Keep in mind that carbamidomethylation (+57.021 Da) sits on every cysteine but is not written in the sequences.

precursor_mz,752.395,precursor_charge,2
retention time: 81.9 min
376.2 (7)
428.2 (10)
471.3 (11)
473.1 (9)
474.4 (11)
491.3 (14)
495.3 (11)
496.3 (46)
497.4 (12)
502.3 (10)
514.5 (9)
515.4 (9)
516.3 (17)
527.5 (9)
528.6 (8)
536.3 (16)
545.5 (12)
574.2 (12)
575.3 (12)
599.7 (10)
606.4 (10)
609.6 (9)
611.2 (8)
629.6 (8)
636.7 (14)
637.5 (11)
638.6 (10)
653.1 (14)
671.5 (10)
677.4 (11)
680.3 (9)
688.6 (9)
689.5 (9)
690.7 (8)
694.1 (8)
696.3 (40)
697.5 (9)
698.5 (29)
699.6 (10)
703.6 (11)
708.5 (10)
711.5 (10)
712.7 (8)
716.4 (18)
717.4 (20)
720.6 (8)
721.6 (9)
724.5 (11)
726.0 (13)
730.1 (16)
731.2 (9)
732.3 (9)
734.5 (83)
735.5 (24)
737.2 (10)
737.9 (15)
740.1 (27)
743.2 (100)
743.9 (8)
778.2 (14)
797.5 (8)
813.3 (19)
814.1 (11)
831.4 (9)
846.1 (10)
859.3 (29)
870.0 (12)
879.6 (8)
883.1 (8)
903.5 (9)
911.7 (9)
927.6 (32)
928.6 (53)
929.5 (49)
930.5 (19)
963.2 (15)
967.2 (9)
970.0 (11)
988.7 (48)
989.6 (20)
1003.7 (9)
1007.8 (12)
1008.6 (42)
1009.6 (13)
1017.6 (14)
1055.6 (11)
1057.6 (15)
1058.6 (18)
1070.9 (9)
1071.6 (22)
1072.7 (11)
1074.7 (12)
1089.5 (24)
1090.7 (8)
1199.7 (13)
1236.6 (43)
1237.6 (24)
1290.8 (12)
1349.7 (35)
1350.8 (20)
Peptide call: R[Label:13C(6)15N(4)]ITDEAYETFLK[Label:13C(6)15N(2)]
Match confidence: 99%
Modified residues: a heavy SILAC label on R1 and a heavy SILAC label on K12 | Matched intensity: 26% | Cleavages seen: 7 of 11 | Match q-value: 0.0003 | Organism: Staphylococcus aureus | Neutral mass: 1502.775 Da
Assignments:
b4: 496.3
b4 M+1: 497.4
y4: 516.3
b6: 696.3
b6 M+1: 697.5
p-H2O++: 743.2
y7: 879.6
y8: 1008.6
y8 M+1: 1009.6
b9: 1089.5
b9 M+1: 1090.7
b10: 1236.6
b10 M+1: 1237.6
b11: 1349.7
b11 M+1: 1350.8

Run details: The sample analysed here came from Staphylococcus aureus subsp. aureus str. Newman. The proteins underwent trypsin digestion. Note that fragmentation was by CID. Fragment masses are of low resolution, good to about 0.5 m/z.